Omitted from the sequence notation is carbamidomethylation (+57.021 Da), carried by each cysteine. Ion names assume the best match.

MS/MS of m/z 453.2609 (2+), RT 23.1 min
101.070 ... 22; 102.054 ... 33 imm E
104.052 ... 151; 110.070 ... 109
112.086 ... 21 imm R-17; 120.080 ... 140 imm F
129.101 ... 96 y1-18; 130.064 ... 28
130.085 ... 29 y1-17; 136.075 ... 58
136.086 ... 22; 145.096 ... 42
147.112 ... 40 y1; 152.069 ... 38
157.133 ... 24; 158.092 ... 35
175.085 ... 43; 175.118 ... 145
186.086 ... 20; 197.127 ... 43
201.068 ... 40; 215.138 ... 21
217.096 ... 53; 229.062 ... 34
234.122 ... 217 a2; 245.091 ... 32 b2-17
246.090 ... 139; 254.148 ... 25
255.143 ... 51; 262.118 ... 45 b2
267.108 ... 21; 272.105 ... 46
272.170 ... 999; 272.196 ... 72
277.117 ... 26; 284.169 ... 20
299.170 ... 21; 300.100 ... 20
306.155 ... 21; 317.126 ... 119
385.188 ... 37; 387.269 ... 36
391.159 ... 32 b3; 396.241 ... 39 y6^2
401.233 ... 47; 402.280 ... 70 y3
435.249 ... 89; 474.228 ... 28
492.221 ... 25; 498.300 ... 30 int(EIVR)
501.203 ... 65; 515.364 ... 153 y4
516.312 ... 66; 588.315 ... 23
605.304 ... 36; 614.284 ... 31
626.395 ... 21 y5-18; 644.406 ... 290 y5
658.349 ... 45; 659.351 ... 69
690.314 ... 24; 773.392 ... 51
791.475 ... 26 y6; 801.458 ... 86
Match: NFEIVRK
Estimated confidence: near certain, 99%
Could also be: -
Mods: none
Formula: C41H68N12O11
Theoretical neutral mass: 904.5131 Da
Mass error: -6.4 ppm
Share of listed intensity explained: 29%
Backbone bonds with an ion: 5 of 6
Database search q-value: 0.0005
Protein match: Polynucleotide adenylyltransferase/metal dependent phosphohydrolase (Fjoh_4906, A5FA68)
Species: Flavobacterium johnsoniae
Measured neutral mass: 904.507 Da
Order taken from the database: V5-R6

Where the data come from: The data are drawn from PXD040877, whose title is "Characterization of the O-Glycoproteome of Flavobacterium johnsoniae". This one is from Flavobacterium johnsoniae UW101. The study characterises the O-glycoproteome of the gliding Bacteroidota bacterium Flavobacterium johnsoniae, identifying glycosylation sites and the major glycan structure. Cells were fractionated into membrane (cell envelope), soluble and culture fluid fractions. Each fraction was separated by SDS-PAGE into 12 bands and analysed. Sample details: strain: UW101; material: soluble fraction; extract: SDS-PAGE gel bands, trypsin digest. Digestion was done with trypsin. The mass spectrometer was Orbitrap Fusion Lumos.